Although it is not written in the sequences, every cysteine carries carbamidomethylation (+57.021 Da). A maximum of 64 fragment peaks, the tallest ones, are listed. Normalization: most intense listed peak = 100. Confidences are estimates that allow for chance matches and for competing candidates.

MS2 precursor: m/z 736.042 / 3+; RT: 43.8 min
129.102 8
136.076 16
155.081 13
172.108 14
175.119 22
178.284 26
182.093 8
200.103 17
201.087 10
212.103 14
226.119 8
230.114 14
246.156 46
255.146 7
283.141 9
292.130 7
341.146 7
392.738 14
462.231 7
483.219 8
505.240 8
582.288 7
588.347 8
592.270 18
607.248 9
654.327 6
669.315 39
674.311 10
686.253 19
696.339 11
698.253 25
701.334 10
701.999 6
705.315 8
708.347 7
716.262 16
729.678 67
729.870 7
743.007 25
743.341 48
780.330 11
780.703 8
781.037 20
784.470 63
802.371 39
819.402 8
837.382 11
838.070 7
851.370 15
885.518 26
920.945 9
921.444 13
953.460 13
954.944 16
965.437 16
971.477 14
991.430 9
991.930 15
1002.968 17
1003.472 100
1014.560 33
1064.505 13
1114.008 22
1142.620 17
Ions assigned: 175.119 -> y1+ +R | 588.347 -> y5+ | 784.470 -> y7+ +PV | 392.738 -> y7++ | 885.518 -> y8+ +T | 1014.560 -> y9+ +E | 1142.620 -> y10+ +Q | 674.311 -> b7+ | 837.382 -> b8+ +Y | 965.437 -> b9+ +Q | 483.219 -> b9++ | 1064.505 -> b10+ +V | 226.119 -> b2-NH3+ | 341.146 -> b3-NH3+ | 136.076 -> imm. Y
ID: NKDGTSAYQVQETPVSQVVR (prob. 90%)
Modified residues: none; Monoisotopic mass: 2205.1026 Da; Bond coverage: 9 of 19; Protein: NEDD4-binding protein 2 (N4BP2, Q86UW6); Protein positions: 413-432; Organism: Homo sapiens; Residues whose order the peaks leave open: N1-A7, P14-V15, S16-V19

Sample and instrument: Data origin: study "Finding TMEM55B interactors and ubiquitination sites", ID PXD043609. Organism(s): Homo sapiens. The sample: strain: U2OS; material: cells; genotype: overexpression of TMEM55B-GFP; extract: GFP immunoprecipitation, gel bands. Digested with trypsin. Recorded with HCD fragmentation (instrument: Orbitrap Fusion Lumos).